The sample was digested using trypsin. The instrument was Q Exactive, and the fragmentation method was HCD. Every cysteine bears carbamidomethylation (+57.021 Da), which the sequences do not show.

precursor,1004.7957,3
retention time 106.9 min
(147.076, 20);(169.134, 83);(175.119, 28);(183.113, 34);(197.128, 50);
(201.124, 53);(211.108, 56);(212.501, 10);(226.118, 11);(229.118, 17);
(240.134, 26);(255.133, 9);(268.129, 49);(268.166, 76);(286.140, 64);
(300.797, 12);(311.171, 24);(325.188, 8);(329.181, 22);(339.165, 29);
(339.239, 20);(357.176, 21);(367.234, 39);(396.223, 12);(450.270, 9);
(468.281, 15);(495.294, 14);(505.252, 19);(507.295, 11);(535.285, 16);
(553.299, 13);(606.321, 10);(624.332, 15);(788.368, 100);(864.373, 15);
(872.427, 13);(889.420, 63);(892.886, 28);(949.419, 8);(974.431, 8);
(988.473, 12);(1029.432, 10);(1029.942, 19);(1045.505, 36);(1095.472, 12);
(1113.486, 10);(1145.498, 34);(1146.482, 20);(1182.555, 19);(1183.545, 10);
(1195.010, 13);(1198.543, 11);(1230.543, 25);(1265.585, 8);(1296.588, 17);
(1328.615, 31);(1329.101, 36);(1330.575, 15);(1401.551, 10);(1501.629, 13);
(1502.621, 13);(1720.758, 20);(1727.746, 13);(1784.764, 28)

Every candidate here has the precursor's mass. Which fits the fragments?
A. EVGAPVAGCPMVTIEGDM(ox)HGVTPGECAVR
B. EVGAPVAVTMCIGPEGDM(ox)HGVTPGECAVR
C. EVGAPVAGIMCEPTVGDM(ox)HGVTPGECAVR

The answer is EVGAPVAVTMCIGPEGDM(ox)HGVTPGECAVR, option B. Ion matches (b and y): 16 for A, 23 for B and 16 for C.

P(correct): 99%
Peak assignments: internal-PV-CO (169.134), y1 (175.119), internal-PV (197.128), a2 (201.124), b2-H2O (211.108), internal-GAP (226.118), b2 (229.118), b3-H2O (268.129), internal-APV (268.166), b3 (286.140), internal-VGAP (325.188), a4 (329.181), b4-H2O (339.165), b4 (357.176), internal-PVAV (367.234), internal-PVAVT (468.281), y4 (505.252), b6-H2O (535.285), b6 (553.299), b7-H2O (606.321), b7 (624.332), y7 (788.368), y16(2+) (864.373), y8 (889.420), y17(2+) (892.886), y18(2+) (949.419), y9 (988.473), y19(2+) (1029.432), y19(2+) 13C (1029.942), y10 (1045.505), y21-CH4SO(2+) (1113.486), y21(2+) (1145.498), y11 (1182.555), y22(2+) (1195.010), y23-CH4SO(2+) (1198.543), y23(2+) (1230.543), y25(2+) (1328.615), y14 (1501.629), y14 13C (1502.621), y17-CH4SO (1720.758), y16 (1727.746), y17 (1784.764)